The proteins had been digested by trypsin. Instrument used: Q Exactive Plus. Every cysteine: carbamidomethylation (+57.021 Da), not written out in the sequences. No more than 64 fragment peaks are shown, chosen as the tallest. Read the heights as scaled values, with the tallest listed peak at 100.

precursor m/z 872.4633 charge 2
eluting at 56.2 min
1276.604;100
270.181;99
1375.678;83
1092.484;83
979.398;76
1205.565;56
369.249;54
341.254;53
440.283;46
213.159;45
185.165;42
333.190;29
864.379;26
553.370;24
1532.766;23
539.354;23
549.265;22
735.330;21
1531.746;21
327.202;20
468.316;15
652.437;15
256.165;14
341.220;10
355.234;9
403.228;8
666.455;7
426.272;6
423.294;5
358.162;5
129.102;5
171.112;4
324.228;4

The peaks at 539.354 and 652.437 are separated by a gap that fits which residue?
Subtraction gives 113.083, which matches the residue mass of leucine or isoleucine (L/I) (113.084).

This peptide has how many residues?
It contains 16 residues.

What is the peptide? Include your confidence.
  VLGVVALIDEGETDWK | secure

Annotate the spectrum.
mz,ion
129.10,y1-H2O+
171.11,LG internal
185.17,a2+
213.16,b2+
256.17,GVV internal
270.18,b3+
327.20,GVVA internal
333.19,y2+
341.25,a4+
358.16,IDE internal
369.25,b4+
468.32,b5+
539.35,b6+
549.27,y4+
652.44,b7+
735.33,y6+
864.38,y7+
979.40,y8+
1092.48,y9+
1205.57,y10+
1276.60,y11+
1375.68,y12+
1531.75,y14+

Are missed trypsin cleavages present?
There are none.